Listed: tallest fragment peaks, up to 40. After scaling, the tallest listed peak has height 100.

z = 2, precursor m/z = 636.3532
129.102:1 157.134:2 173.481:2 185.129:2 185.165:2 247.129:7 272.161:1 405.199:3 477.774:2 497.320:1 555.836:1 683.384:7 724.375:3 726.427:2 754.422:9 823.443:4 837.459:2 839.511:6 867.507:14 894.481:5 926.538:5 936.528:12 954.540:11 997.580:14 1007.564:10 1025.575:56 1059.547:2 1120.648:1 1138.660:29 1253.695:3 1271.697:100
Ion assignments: 247.129 (y2) | 405.199 (y4) | 1059.547 (y10) | 497.320 (b4) | 683.384 (b6) | 754.422 (b7) | 867.507 (b8) | 954.540 (b9) | 477.774 (b9^2) | 1025.575 (b10) | 1138.660 (b11) | 936.528 (b9-18) | 1007.564 (b10-18) | 1120.648 (b11-18) | 185.165 (a2) | 726.427 (a7) | 839.511 (a8) | 926.538 (a9) | 997.580 (a10) | 1271.697 (precursor) | 157.134 (int AL-28) | 185.129 (int AL) | 272.161 (int ALS)
Call: VLQRGEALSALD (confident)
PTMs: none | Molecular formula: C54H94N16O19 | Theoretical neutral mass: 1270.6881 Da | Precursor mass error: +2.9 ppm | Intensity explained: 93% | Bonds covered: 8 of 11 | Protein: Vesicle-trafficking protein SEC22b (SEC22B, O75396) | Organism: Homo sapiens | Precursor neutral mass: 1270.692 Da

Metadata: The biological material was derived from Homo sapiens. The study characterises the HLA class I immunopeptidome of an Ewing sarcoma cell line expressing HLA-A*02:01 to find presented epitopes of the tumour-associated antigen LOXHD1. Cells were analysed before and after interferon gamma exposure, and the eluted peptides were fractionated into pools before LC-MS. Recorded for this sample: run type: fraction series; strain: SK-N-MC expressing HLA-A*02:01; material: cells; health: Ewing sarcoma; treatment: untreated; extract: HLA class I peptides (bb7.2 immunoprecipitation); fraction: 8. Keep in mind that nobody digested this sample with a protease before measuring it. The measurements were made on Orbitrap Fusion.